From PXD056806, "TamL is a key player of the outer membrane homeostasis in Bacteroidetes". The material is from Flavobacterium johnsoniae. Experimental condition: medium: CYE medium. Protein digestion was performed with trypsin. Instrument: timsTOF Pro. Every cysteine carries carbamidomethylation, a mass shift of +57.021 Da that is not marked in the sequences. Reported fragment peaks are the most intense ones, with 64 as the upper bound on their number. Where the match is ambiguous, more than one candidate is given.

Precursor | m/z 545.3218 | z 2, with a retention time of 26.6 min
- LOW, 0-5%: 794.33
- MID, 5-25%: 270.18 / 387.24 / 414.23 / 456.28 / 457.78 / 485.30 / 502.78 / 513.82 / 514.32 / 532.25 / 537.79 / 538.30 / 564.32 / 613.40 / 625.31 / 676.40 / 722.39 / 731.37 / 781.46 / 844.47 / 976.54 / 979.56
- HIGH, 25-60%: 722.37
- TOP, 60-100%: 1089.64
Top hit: IGKDIVM(ox)AVK
How sure: high
Runners-up: -
Modified residues: oxidation on M7; Monoisotopic mass: 1088.6264 Da; Explained intensity: 36%; Bond coverage: 3 of 9; From protein: Probable transcriptional regulatory protein Fjoh_2560 (Fjoh_2560, A5FGS7); Residues: 26-35; Protein's organism: Flavobacterium johnsoniae; Measured neutral mass: 1088.629 Da; Order taken from the database: G2-D4, I5-A8, V9-K10
Peaks accounted for:
414.23: b4+
676.40: y6+
844.47: b8+
976.54: y9+
1089.64: precursor+